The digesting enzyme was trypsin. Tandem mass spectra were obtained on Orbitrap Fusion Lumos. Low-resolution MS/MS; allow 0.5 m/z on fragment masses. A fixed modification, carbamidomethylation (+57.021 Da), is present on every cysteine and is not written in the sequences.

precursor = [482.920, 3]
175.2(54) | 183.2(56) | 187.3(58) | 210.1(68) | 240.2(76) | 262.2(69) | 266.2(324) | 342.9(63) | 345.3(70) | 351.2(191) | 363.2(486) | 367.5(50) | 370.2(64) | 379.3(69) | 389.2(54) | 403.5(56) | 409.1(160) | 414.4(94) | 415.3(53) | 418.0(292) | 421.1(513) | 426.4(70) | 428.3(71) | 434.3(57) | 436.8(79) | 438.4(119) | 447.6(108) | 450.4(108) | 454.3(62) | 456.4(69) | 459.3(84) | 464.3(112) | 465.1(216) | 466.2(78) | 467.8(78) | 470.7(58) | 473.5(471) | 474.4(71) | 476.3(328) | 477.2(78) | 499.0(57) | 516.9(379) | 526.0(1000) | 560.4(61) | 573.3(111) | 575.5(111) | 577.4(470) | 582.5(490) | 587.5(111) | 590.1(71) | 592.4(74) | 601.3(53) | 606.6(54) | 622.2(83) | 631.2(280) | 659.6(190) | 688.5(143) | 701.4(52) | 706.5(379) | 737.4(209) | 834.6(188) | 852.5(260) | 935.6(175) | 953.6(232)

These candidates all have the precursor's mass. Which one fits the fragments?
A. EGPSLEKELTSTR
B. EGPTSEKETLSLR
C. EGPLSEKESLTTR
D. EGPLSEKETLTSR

D - EGPLSEKETLTSR.

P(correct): 0.99
Annotated peaks: y1 = 175.2, b2 = 187.3, y2 = 262.2, b3-H2O = 266.2, y9^3+ = 351.2, y3 = 363.2, b4-H2O = 379.3, y7^2+ = 418.0, y11^3+ = 421.1, y4-NH3 = 459.3, y4 = 476.3, y4 isotope = 477.2, y9-H2O^2+ = 516.9, y9^2+ = 526.0, y5-NH3 = 560.4, y10-H2O^2+ = 573.3, y5 = 577.4, y10^2+ = 582.5, y11^2+ = 631.2, y12^2+ = 659.6, y6 = 706.5, y7 = 834.6